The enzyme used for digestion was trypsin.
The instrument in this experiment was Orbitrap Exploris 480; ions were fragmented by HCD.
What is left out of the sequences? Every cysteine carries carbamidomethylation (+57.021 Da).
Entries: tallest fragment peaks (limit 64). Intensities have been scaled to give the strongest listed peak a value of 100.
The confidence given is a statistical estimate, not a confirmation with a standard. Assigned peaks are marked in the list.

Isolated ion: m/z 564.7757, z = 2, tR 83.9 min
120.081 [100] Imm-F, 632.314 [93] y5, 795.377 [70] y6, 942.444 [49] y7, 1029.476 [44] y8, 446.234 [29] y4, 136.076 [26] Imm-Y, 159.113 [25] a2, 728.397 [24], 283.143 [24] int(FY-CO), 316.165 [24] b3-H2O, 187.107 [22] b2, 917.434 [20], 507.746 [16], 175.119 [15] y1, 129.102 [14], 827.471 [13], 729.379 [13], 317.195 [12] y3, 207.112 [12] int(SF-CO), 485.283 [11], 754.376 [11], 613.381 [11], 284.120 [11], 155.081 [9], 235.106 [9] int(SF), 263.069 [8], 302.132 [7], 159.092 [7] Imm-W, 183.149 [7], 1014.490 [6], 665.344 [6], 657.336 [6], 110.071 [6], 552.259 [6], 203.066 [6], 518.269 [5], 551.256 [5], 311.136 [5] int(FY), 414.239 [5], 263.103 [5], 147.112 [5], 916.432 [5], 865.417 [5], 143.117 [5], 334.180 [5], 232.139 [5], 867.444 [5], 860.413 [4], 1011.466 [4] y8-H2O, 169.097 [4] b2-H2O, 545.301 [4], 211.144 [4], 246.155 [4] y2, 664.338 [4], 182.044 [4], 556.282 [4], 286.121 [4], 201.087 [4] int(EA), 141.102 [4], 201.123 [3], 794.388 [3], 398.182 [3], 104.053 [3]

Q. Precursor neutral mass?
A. 1127.537 Da, i.e. (m/z − 1.00728) × 2.

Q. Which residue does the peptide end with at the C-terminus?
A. It is arginine (R).

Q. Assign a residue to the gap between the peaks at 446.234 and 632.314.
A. The gap is 186.080, which matches tryptophan (W), residue mass 186.079.

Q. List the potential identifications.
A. VSFYWEAAR
Certainty: high

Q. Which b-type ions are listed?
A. b2.